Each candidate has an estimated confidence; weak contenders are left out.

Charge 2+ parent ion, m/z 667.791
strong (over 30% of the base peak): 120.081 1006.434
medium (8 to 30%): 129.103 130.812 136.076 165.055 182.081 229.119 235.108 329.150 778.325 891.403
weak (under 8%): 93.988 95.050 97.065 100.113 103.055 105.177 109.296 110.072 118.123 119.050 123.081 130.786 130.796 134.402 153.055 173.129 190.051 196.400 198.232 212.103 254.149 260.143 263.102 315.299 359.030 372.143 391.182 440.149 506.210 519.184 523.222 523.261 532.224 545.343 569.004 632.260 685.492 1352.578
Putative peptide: KMMDSGQIDFY
Confidence: 99%
Formula: C58H87N13O19S2
Calculated mass: 1333.5683 Da
Share of listed intensity explained: 64%
Bond coverage: 7 of 10
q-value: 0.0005
Protein's organism: Homo sapiens
Neutral mass: 1333.567 Da
Residues whose order the peaks leave open: K1-M2, S5-Q7
Ion assignments: {"182.081": "y1", "329.150": "y2", "260.143": "b2", "391.182": "b3", "506.210": "b4", "778.325": "b7", "891.403": "b8", "1006.434": "b9", "632.260": "b6-H2O", "229.119": "int(ID)", "235.108": "int(DF-CO)", "263.102": "int(DF)", "120.081": "immonium F", "136.076": "immonium Y"}

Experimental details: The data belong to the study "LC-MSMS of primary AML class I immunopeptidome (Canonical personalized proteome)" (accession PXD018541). Species: Homo sapiens. About 98 million thawed leukemic blasts were snap-frozen. MHC class I peptides were immunopurified and analysed by label-free LC-MS/MS on a Q Exactive HF, mostly in two technical replicates per sample. Sample details: material: leukemic blasts; clinical group: acute myeloid leukemia; extract: MHC class I peptides. These peptides were analyzed without prior protease digestion. The instrument used was Q Exactive HF.